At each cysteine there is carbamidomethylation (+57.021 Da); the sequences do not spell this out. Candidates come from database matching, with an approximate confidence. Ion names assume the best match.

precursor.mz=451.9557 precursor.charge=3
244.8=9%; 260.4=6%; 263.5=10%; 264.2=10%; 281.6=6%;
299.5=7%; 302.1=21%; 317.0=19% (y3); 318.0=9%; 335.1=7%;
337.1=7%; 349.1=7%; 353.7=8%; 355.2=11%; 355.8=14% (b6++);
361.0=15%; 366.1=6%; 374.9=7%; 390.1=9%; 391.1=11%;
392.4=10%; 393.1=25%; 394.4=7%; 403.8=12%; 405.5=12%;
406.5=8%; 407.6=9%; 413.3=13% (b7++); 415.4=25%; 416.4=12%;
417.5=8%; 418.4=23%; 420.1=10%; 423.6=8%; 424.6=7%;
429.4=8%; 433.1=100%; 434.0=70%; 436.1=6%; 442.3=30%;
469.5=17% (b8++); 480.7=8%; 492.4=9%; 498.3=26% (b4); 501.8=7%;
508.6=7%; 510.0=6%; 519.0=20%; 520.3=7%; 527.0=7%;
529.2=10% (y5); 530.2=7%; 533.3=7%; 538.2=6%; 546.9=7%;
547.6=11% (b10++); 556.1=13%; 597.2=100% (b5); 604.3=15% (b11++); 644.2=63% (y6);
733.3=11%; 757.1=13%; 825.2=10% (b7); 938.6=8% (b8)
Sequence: RVLEVLDLVGLK
Confidence in the match: 99%
Other contenders: -
Modified residues: none; Cleavages seen: 8 of 11; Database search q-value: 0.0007; Protein: Cell division ATP-binding protein FtsE (ftsE, A0A2T5IMJ0); Protein's organism: Trichococcus patagoniensis; Observed mass: 1352.845 Da; Residues the ladder does not order: R1-E4

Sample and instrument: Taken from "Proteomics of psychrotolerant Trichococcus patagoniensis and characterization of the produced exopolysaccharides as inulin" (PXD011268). Material from Trichococcus patagoniensis was analysed. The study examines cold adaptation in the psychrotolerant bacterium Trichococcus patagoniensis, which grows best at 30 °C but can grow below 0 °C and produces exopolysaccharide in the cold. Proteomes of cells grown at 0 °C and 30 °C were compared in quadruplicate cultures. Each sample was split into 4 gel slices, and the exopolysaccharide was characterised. Sample conditions: strain: DSM 18806T; material: cells; treatment: growth at 0 °C; extract: French press lysate, in-gel tryptic digest; fraction: gel slice d. Digestion of the proteins employed trypsin. The mass spectrometer used was LTQ Orbitrap, with CID as the fragmentation method. MS2 resolution: low (0.5 m/z tolerance).